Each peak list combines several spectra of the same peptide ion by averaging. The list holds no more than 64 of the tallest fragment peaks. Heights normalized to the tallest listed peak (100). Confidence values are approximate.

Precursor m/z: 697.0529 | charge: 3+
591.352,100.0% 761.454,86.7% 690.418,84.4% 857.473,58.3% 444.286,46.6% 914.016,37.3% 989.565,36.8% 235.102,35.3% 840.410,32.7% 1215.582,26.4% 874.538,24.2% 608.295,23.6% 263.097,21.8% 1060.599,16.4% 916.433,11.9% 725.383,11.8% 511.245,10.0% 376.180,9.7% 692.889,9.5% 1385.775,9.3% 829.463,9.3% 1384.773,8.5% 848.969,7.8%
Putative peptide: DFLGGSKPNLADLAVFGVLR
P(correct): 0.99
Modifications: none; Share of listed intensity explained: 91%; Bonds covered: 11 of 19; Residues whose order the peaks leave open: D1-F2, G4-K7, P8-N9, G17-R20
Fragment assignments:
| m/z | ion |
|---|---|
| 591.35 | y5 |
| 761.45 | y7 |
| 690.42 | y6 |
| 857.47 | y17++ |
| 444.29 | y4 |
| 914.02 | y18++ |
| 989.57 | y9 |
| 235.10 | a2 |
| 1215.58 | b12 |
| 874.54 | y8 |
| 608.30 | b12++ |
| 263.10 | b2 |
| 1060.60 | y10 |
| 916.43 | b9 |
| 511.25 | int PNLAD |
| 376.18 | b3 |
| 692.89 | y13++ |
| 1385.78 | y13 13C |
| 1384.77 | y13 |

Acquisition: The biological material was derived from Zea mays. Acquired with CID fragmentation.